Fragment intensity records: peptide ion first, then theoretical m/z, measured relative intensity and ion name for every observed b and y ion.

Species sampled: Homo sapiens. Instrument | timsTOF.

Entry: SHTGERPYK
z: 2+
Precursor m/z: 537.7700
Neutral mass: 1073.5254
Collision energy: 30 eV
  Peak m/z norm. int.        Ion
   326.146        100         b3
   563.330         51         y4
   692.373         28         y5
   749.394         69         y6
   850.442         84         y7
   987.501         78         y8
$$$$

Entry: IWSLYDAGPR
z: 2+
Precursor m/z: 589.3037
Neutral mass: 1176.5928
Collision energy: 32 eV
  Peak m/z norm. int.        Ion
   272.172         17         y2
   300.171         42         b2
   387.203         26         b3
   400.230         66         y4
   500.287         26         b4
   515.257         46         y5
   663.350         16         b5
   678.321        100         y6
   791.405         72         y7
   878.437         93         y8
  1064.516         24         y9
$$$$

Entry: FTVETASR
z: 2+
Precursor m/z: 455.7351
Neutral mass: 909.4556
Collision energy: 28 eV
  Peak m/z norm. int.        Ion
   249.123         28         b2
   262.151         16         y2
   333.188         25         y3
   434.236         47         y4
   563.278         70         y5
   662.347        100         y6
   763.394         51         y7
$$$$

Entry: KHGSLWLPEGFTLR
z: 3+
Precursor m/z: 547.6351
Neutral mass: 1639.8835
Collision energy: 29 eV
  Peak m/z norm. int.        Ion
   355.193        100     b6(2+)
   389.251         76         y3
   410.215         88         b4
   410.222         78     y7(2+)
   523.299         21         b5
   536.319         66         y4
   593.341         46         y5
   709.378         68         b6
   722.383         53         y6
   819.436         56         y7
   822.462         40         b7
$$$$

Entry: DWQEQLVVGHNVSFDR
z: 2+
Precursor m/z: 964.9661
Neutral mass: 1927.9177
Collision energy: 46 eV
  Peak m/z norm. int.        Ion
   524.246         97         y4
   687.273         31         b5
   737.358          7         y6
   800.357         72         b6
   874.417        100         y7
   899.426         35         b7
   931.438         45         y8
   998.494         42         b8
  1030.506         47         y9
  1129.575         28        y10
$$$$

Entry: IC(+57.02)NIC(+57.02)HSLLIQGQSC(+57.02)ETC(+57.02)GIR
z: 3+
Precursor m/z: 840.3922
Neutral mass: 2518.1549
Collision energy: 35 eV
  Peak m/z norm. int.        Ion
   274.122         85         b2
   345.224         17         y3
   388.165         22         b3
   443.189         86     b7(2+)
   491.708         39     y8(2+)
   499.731         56     b8(2+)
   501.249         55         b4
   505.255         27         y4
   555.737         66     y9(2+)
   556.273         93     b9(2+)
   584.248         54    y10(2+)
   606.303         38         y5
   612.815         49    b10(2+)
   648.277         61    y11(2+)
   661.280         45         b5
   676.844         37    b11(2+)
   705.355         27    b12(2+)
   735.345          6         y6
   761.361         34    y13(2+)
   769.384         45    b13(2+)
   798.339         33         b6
   812.900         45    b14(2+)
   885.371         46         b7
   895.376         40         y7
   982.408        100         y8
   998.455         35         b8
  1007.961         31    b17(2+)
  1009.964         50    y17(2+)
  1066.506         19    y18(2+)
  1110.467         33         y9
  1111.539         25         b9
  1123.527         63    y19(2+)
  1167.488         48        y10
  1203.543         40    y20(2+)
  1224.623         41        b10
  1295.547         10        y11
$$$$

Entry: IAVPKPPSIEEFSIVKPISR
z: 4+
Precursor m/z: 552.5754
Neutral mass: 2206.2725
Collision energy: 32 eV
  Peak m/z norm. int.        Ion
   303.702          6     b6(2+)
   450.287         67     y8(2+)
   472.288         34         y4
   600.383        100         y5
   606.397         32         b6
   652.864         40    y11(2+)
   699.451         55         y6
   709.406         41    y12(2+)
   752.922         38    y13(2+)
   801.448         54    y14(2+)
   849.975         59    y15(2+)
   899.567         43         y8
   962.549         37    y17(2+)
   973.572         52    b18(2+)
  1046.636         49         y9
  1175.678         21        y10
  1304.721         39        y11
$$$$

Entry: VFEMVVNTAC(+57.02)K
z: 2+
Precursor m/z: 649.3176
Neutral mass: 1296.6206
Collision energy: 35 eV
  Peak m/z norm. int.        Ion
   247.144         54         b2
   307.143         81         y2
   376.187         63         b3
   378.181         72         y3
   479.228         62         y4
   507.227         80         b4
   593.271         69         y5
   606.296         20         b5
   692.340         88         y6
   791.408         39         y7
   922.448        100         y8
   991.492         74         b9
  1051.491         55         y9
  1198.559         58        y10
$$$$

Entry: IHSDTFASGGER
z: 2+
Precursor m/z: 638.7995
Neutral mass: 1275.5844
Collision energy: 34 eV
  Peak m/z norm. int.        Ion
   251.150         41         b2
   338.182         23         b3
   361.183         19         y3
   418.204         17         y4
   453.209         25         b4
   505.237         38         y5
   554.257         15         b5
   576.274         21         y6
   701.325         29         b6
   723.342         22         y7
   772.362         32         b7
   824.390         25         y8
   939.417         38         y9
   973.437         21        b10
  1026.449        100        y10
$$$$